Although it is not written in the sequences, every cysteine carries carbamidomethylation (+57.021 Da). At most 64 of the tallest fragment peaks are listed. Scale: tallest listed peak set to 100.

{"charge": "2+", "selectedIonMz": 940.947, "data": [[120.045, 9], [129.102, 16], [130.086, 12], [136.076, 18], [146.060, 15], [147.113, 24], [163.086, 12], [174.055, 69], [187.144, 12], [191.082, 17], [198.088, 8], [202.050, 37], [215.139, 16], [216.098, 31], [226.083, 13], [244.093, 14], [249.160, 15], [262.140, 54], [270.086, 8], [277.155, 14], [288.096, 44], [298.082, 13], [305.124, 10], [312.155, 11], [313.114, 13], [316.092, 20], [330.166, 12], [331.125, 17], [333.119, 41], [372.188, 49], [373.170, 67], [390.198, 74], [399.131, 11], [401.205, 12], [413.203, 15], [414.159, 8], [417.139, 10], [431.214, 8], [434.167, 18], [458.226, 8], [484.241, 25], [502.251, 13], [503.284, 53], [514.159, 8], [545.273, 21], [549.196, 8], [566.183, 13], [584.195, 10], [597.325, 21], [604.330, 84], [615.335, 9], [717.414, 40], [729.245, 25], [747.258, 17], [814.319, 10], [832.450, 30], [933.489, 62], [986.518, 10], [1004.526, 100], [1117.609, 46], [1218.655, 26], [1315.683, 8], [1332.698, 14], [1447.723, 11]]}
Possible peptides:
- W(diox)NTDNTLATDITIQDK: strong
Modifications: dioxidation on W1
Elemental formula: C79H125N21O32
Monoisotopic mass: 1879.8800 Da
Share of listed intensity explained: 69%
Neutral mass: 1879.879 Da
Order taken from the database: W1-N2, T9-D10
Annotated peaks:
129.102	y1-18
130.086	y1-17
147.113	y1
187.144	int(TL-28)
191.082	a1
198.088	int(NT-18)
215.139	int(TL)
216.098	int(NT)
244.093	int(QD)
262.140	y2
305.124	a2
312.155	int(TDI-18)
313.114	int(NTD-18)
316.092	b2-17
330.166	int(TDI)
331.125	int(NTD)
333.119	b2
372.188	y3-18
373.170	y3-17
390.198	y3
401.205	int(LATD)
417.139	b3-17
431.214	int(TDIT)
434.167	b3
458.226	int(TIQD)
503.284	y4
549.196	b4
604.330	y5
717.414	y6
747.258	b6-17
933.489	y8
986.518	y9-18
1004.526	y9
1117.609	y10
1218.655	y11
1315.683	y12-17
1332.698	y12
1447.723	y13

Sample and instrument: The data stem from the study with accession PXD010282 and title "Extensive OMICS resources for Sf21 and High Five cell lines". The study's record names Spodoptera frugiperda and Trichoplusia ni. Sample conditions: strain: Sf21; material: cells; extract: tryptic peptides, high pH reversed-phase prefractionated; method: MaxQuant Andromeda peak list, HCD FTMS. Digestion enzyme: trypsin. The software merged each recognised isotope cluster into one peak at charge 1.